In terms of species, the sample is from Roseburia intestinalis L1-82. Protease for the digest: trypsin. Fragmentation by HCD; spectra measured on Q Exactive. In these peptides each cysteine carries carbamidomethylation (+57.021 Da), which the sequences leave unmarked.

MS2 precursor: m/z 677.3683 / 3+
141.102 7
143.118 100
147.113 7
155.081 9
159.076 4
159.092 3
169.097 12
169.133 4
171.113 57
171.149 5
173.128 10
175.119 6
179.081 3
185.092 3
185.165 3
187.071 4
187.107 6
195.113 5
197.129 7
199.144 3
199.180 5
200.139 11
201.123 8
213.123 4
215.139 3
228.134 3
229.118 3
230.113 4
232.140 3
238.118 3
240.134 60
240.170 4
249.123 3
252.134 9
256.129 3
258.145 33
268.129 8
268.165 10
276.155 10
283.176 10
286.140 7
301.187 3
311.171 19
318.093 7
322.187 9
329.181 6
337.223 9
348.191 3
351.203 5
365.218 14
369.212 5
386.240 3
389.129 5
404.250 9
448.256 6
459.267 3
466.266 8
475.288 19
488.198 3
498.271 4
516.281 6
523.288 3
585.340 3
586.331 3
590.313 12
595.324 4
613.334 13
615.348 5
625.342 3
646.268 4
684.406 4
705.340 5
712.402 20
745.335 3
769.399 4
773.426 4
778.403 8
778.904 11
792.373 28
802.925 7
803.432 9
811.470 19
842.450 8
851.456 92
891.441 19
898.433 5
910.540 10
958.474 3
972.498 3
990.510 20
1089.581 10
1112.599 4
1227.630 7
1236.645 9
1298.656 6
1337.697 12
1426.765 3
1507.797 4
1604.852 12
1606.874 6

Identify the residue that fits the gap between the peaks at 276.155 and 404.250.
The difference is 128.095, which corresponds to lysine (K), residue mass 128.095.

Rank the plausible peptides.
AVSAPPGLTFVVVSDDAKEK (0.99)

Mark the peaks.
141.102 is internal AP-CO, 143.118 is a2, 147.113 is y1, 155.081 is internal PG, 159.076 is internal SA, 169.097 is internal AP, 171.113 is b2, 171.149 is internal VV-CO, 187.071 is internal DA, 187.107 is internal VS, 195.113 is internal PP, 197.129 is internal LT-H2O, 199.144 is internal VV, 200.139 is internal AK, 215.139 is internal LT, 238.118 is internal SAP-H2O, 240.134 is b3-H2O, 249.123 is internal TF, 252.134 is internal PPG, 256.129 is internal SAP, 258.145 is b3, 268.165 is internal PGL, 276.155 is y2, 301.187 is a4, 311.171 is b4-H2O, 318.093 is internal SDD, 329.181 is b4, 348.191 is internal TFV, 365.218 is internal PPGL, 369.212 is internal PGLT, 386.240 is y3-H2O, 389.129 is internal SDDA, 404.250 is y3, 466.266 is internal PPGLT, 475.288 is y4, 516.281 is internal PGLTF, 523.288 is b6, 590.313 is y5, 613.334 is internal PPGLTF, 615.348 is internal PGLTFV, 705.340 is y6, 792.373 is y7, 802.925 is y15^2, 803.432 is y15^2 iso1, 842.450 is y16-H2O^2, 851.456 is y16^2, 891.441 is y8, 972.498 is y9-H2O, 990.510 is y9, 1089.581 is y10, 1236.645 is y11, 1337.697 is y12, 1507.797 is y14, 1604.852 is y15

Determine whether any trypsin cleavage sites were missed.
The sequence shows 1: after K18.

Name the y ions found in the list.
y1, y2, y3, y4, y5, y6, y7, y8, y9, y10, y11, y12, y14, y15 and y16.

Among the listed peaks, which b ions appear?
b2, b3, b4 and b6.